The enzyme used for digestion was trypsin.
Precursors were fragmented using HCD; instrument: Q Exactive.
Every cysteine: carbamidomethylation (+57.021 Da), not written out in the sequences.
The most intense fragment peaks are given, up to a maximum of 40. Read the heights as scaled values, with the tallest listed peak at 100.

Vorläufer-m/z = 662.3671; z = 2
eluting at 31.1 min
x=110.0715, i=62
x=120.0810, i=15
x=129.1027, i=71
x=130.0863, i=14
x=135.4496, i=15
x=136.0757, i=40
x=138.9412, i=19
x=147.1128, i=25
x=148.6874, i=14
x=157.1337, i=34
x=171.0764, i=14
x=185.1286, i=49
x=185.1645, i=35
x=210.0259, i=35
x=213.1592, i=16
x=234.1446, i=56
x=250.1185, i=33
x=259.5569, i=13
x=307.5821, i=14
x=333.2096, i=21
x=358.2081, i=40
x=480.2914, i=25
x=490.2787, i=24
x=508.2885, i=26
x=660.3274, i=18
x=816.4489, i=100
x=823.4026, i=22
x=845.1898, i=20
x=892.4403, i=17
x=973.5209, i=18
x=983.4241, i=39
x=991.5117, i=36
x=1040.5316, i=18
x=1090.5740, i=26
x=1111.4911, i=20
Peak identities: 147.1128 is y1 +K; 234.1446 is y2 +S; 333.2096 is y3 +V; 816.4489 is y8; 1040.5316 is y10 +SH; 185.1286 is b2 +AI; 508.2885 is b5 +VSH; 892.4403 is b9; 991.5117 is b10 +V; 1090.5740 is b11 +V; 129.1027 is y1-H2O; 130.0863 is y1-NH3; 490.2787 is b5-H2O; 973.5209 is b10-H2O; 157.1337 is a2; 480.2914 is a5; 185.1645 is int IV-CO; 213.1592 is int IV; 110.0715 is immonium H
Proposed peptide: AIVSHPADTVVSK
Assignment confidence: 99%
Share of listed intensity explained: 64% | Backbone bonds with an ion: 7 of 12 | Peptide ends: one end was not made by the enzyme | Residues the ladder does not order: A1-I2, S4-H5, P6-T9